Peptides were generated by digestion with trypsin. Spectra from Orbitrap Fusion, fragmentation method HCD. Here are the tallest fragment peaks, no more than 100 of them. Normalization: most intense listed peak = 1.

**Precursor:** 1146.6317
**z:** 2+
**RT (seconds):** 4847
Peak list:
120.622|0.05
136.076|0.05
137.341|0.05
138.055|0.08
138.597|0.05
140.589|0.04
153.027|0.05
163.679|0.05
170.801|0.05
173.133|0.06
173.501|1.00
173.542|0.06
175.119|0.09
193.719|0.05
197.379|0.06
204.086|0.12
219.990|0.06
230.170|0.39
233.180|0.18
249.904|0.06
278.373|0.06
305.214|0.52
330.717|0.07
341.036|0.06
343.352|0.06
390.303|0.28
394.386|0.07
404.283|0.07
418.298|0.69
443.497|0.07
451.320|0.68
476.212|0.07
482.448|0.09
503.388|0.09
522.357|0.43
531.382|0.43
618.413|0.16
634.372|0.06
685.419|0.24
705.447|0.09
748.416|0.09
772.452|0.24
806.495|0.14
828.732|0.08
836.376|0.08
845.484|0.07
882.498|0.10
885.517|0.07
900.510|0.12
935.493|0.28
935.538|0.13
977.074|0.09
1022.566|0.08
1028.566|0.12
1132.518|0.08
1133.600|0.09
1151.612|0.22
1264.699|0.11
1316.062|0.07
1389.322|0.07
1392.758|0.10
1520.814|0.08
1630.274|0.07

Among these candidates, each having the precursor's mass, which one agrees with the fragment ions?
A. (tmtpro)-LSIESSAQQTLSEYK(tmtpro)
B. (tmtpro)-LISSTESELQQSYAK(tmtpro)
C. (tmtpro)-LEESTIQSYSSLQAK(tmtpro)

Answer: B
Looking at matched b and y ions, we get 3 for A, 17 for B and 3 for C.

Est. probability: 0.99
Ions assigned: Imm-Y at 136.076 | cleaved tag at 305.214 | a(1) at 390.303 | b(1) at 418.298 | y(1) at 451.320 | a(2) at 503.388 | y(2) at 522.357 | b(2) at 531.382 | b(3) at 618.413 | y(3) at 685.419 | b(4) at 705.447 | y(4) at 772.452 | b(5) at 806.495 | y(5)-H2O at 882.498 | y(5) at 900.510 | b(6) at 935.538 | b(7) at 1022.566 | y(6) at 1028.566 | b(8)-H2O at 1133.600 | b(8) at 1151.612 | b(9) at 1264.699 | b(10) at 1392.758 | b(11) at 1520.814